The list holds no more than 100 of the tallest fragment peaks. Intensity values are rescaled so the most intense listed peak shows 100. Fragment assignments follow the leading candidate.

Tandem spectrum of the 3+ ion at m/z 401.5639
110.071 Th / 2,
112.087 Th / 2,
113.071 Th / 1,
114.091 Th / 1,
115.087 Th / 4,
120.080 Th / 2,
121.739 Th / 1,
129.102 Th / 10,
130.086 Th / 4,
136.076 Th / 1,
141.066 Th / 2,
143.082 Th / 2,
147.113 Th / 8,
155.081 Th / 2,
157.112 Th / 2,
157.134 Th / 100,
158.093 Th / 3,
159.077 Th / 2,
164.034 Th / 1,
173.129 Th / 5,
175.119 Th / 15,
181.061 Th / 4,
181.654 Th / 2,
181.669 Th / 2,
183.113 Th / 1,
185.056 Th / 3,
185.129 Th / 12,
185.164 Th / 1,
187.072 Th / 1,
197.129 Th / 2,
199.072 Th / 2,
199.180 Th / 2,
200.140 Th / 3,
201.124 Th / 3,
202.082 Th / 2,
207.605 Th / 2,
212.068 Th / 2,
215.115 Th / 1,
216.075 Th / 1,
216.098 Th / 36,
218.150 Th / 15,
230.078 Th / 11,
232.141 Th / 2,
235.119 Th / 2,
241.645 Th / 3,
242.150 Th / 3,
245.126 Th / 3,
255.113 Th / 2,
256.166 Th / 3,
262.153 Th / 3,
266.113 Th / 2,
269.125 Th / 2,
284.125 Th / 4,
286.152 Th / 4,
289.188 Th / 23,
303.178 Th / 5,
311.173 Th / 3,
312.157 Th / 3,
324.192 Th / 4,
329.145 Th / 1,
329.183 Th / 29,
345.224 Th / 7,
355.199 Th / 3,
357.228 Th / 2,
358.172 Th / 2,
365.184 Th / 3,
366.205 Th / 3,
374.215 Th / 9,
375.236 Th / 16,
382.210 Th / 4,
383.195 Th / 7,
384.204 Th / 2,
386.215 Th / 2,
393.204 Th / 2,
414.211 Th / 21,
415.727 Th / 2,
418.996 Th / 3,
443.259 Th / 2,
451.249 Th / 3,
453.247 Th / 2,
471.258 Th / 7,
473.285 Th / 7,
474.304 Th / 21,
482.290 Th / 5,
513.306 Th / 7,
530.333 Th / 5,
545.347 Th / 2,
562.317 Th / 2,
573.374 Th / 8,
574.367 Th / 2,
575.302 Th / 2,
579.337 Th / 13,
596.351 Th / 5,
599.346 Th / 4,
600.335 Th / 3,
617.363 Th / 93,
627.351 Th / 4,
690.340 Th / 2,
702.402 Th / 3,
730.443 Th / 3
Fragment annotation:
414.211  b3
175.119  y1
579.337  y5
345.224  y3
482.290  y4
286.152  b2
158.093  y1-NH3
241.645  y4++
386.215  a3
110.071  imm. H
562.317  y5-NH3
112.087  imm. R-NH3
269.125  b2-NH3
207.605  b3++
Candidate sequences:
  REQPLPHGLR	fairly confident
Mods: none | Chemical formula: C52H87N19O14 | Share of listed intensity explained: 12% | Bonds covered: 6 of 9 | Neutral mass: 1201.670 Da | Stretches of unproven order: R1-E2, P4-L5, G8-L9

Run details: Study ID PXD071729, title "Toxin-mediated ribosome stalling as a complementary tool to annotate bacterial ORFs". Material from Mycobacterium tuberculosis H37Rv was analysed. Cleaved with trypsin. Acquired on Orbitrap Eclipse.